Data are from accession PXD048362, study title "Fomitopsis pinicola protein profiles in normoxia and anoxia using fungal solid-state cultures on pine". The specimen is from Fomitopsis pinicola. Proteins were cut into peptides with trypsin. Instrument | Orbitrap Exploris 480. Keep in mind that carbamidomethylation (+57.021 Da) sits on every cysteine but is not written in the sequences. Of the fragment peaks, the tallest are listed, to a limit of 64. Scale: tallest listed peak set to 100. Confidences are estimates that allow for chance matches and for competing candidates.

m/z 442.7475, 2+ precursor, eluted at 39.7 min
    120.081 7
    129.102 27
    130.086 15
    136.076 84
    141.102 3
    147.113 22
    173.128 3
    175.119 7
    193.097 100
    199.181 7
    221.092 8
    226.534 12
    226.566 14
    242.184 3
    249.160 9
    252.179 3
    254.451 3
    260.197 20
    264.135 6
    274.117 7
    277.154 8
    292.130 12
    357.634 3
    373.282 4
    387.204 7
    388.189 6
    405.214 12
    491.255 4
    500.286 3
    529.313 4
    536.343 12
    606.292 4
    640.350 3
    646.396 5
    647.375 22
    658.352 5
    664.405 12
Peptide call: GYQYILK 99%
PTMs: none; Chemical formula: C43H65N9O11; Calculated monoisotopic mass: 883.4804 Da; Precursor mass error: +0.1 ppm; Bond coverage: 5 of 6; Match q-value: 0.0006; Residues the ladder does not order: G1-Y2
Identified fragments: 193.097 a(2); 136.076 Y immonium; 129.102 y(1)-H2O; 647.375 y(5)-NH3; 147.113 y(1); 260.197 y(2); 130.086 y(1)-NH3; 536.343 y(4); 405.214 internal QYI; 664.405 y(5); 292.130 internal YQ; 249.160 internal YI-CO; 221.092 b(2); 277.154 internal YI; 264.135 internal YQ-CO; 373.282 y(3); 242.184 y(2)-H2O